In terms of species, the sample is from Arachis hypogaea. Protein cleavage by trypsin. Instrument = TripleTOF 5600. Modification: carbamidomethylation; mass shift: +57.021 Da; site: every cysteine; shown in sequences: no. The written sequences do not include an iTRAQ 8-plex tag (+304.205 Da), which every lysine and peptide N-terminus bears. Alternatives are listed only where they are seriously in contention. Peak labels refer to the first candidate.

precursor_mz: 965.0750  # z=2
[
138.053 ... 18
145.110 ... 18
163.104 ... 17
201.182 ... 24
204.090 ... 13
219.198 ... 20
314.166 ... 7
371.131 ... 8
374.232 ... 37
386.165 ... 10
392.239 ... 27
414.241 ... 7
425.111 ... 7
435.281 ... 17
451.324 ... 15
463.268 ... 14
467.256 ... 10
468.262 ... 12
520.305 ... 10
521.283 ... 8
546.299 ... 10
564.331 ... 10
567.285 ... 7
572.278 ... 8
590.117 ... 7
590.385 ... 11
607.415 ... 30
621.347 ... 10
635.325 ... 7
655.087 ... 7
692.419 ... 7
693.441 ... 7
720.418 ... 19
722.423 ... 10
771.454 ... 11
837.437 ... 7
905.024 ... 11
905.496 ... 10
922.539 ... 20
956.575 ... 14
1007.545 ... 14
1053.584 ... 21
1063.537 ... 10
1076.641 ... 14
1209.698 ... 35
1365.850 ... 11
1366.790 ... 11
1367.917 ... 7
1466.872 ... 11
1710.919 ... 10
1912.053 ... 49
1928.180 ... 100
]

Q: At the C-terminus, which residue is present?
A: Lysine (K)

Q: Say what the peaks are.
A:
451.324 → y(1) +K
607.415 → y(2) +R
1053.584 → y(6)
1209.698 → y(8) +GV
392.239 → b(1) +S
564.331 → b(3) +AT
621.347 → b(4) +G
720.418 → b(5) +V
1007.545 → b(8) +GVM
590.385 → y(2)-NH3
435.281 → a(2)
692.419 → a(5)

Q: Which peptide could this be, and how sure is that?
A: SATGVGVMLSDRK
Certainty: 99%

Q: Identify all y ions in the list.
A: y1, y2, y6 and y8.